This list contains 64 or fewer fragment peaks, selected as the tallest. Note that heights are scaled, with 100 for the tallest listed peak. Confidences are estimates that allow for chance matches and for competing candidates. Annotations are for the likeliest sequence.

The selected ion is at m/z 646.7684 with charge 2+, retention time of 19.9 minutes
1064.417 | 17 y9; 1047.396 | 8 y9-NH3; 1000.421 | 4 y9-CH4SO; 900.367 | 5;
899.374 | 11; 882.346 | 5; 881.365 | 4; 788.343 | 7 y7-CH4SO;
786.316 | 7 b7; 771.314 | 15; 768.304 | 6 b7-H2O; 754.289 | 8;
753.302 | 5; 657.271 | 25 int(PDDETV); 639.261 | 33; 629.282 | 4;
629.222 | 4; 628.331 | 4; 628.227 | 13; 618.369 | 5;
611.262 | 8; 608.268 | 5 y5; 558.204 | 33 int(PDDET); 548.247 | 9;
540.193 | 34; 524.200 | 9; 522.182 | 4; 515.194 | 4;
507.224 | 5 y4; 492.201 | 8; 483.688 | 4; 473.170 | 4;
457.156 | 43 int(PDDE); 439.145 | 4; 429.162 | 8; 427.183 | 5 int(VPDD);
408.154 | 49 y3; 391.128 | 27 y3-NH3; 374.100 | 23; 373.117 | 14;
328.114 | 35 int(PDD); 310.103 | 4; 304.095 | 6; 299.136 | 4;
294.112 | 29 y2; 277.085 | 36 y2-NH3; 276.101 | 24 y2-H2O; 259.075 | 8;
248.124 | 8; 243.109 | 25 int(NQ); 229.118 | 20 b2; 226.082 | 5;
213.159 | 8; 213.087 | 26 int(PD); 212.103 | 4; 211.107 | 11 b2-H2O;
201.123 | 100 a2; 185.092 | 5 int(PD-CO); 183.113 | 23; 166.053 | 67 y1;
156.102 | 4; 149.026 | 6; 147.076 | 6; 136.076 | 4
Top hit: EVPDDETVNQM[Oxidation] (firm, 99%)
Elemental formula: C51H81N13O24S
Precursor mass error: -1.2 ppm
Explained intensity: 65%
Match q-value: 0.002
Protein's organism: Homo sapiens
Measured neutral mass: 1291.522 Da
Order taken from the database: E1-V2, P3-E6

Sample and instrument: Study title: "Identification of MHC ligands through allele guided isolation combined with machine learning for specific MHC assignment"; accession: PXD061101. Organism of origin: Homo sapiens. Sample conditions: strain: LP-1; material: cell line MHC class I immunopeptides; extract: 50% acetonitrile C18 elution. Digestion protocol: none (no protease). Acquired on Q Exactive with HCD.